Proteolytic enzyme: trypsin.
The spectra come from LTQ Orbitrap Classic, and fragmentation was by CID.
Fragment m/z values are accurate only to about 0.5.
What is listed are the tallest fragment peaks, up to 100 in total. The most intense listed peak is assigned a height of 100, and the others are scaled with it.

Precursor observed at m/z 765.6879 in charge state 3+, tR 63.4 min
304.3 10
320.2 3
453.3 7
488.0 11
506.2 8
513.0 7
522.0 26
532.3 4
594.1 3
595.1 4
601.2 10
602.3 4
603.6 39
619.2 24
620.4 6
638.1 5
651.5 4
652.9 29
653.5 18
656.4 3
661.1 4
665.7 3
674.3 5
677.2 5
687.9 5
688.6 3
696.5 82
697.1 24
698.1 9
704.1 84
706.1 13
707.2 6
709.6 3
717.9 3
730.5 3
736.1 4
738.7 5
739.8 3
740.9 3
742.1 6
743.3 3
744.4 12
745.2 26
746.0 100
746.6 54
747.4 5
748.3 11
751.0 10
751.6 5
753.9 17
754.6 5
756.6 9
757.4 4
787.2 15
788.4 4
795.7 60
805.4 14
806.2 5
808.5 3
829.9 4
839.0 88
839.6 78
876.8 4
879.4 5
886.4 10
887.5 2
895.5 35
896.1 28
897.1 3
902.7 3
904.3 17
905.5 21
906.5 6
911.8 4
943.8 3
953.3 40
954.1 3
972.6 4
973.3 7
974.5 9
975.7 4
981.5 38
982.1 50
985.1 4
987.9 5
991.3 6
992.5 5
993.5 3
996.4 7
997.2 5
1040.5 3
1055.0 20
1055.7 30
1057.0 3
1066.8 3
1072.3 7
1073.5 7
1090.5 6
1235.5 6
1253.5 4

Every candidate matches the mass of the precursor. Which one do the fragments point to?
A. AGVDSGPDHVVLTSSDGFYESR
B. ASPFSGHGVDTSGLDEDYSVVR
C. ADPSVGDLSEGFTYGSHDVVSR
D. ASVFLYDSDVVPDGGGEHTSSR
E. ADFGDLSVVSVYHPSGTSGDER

E (ADFGDLSVVSVYHPSGTSGDER). How many b and y ions match? 2 for A, 7 for B, 1 for C, 3 for D and 25 for E.

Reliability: high, 99%
Annotation: 304.3 [y2], 488.0 [b5-H2O], 506.2 [b5], 522.0 [y10^2+], 601.2 [b6-H2O], 602.3 [b6-H2O isotope], 603.6 [y11^2+], 619.2 [b6], 620.4 [b6 isotope], 652.9 [y12^2+], 696.5 [y13^2+], 704.1 [y20^3+], 706.1 [b7], 707.2 [b7 isotope], 744.4 [b14^2+], 746.0 [y14^2+], 795.7 [y15^2+], 805.4 [b8], 806.2 [b8 isotope], 839.0 [y16^2+], 886.4 [b9-H2O or y17-H2O^2+], 895.5 [y17^2+], 904.3 [b9], 905.5 [y9], 906.5 [y9 isotope], 953.3 [y18^2+], 981.5 [y19^2+], 991.3 [b10], 1055.0 [y20^2+], 1090.5 [b11], 1253.5 [b12]